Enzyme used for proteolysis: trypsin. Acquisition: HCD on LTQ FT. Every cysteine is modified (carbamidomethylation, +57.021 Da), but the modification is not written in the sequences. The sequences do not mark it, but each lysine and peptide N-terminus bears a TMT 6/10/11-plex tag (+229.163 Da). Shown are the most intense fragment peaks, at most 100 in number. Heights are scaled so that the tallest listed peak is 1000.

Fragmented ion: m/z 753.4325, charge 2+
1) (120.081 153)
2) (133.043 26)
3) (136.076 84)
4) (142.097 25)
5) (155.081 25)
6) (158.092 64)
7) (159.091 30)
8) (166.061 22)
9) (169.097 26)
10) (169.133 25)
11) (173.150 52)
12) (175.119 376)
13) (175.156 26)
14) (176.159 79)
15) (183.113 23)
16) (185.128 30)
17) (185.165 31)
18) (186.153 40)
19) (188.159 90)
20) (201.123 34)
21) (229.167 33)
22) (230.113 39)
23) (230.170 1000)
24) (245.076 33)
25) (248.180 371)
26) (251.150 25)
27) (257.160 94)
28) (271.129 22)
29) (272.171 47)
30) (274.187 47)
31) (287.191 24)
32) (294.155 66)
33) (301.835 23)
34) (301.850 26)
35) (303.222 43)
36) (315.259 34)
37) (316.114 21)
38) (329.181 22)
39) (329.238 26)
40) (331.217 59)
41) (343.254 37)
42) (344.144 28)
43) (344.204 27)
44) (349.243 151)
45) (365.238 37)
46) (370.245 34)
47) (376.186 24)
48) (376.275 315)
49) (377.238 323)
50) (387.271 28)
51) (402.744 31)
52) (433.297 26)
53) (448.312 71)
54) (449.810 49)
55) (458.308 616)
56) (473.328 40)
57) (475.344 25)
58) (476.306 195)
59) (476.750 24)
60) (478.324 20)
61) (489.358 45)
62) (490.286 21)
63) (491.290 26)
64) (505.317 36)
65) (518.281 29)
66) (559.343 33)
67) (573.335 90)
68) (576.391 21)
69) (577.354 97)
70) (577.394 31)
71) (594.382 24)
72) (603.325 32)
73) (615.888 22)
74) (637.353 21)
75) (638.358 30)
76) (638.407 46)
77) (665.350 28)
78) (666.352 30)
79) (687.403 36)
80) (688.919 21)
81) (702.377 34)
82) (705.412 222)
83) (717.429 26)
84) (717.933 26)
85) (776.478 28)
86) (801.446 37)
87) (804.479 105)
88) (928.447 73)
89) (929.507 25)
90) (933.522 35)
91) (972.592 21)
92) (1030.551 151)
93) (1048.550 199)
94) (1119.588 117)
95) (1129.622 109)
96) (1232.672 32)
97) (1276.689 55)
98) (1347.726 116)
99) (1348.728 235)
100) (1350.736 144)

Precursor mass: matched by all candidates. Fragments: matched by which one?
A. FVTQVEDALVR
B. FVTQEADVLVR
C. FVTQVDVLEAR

Option A, FVTQVEDALVR.

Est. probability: 99%
Fragment ions:
mz,ion
120.081,immonium F
158.092,y1-NH3
175.119,y1
183.113,int VT-H2O
185.128,int AL
201.123,int VT
230.113,int TQ
230.170,intact tag
245.076,int ED
257.160,y2-NH3
274.187,y2
316.114,int EDA
329.181,int VTQ
344.144,int VED
349.243,a1
370.245,y3-NH3
377.238,b1
387.271,y3
448.312,a2
458.308,y4
476.306,b2
559.343,b3-H2O
573.335,y5
577.354,b3
687.403,b4-H2O
702.377,y6
705.412,b4
801.446,y7
804.479,b5
929.507,y8
933.522,b6
1030.551,y9
1048.550,b7
1119.588,b8
1129.622,y10
1232.672,b9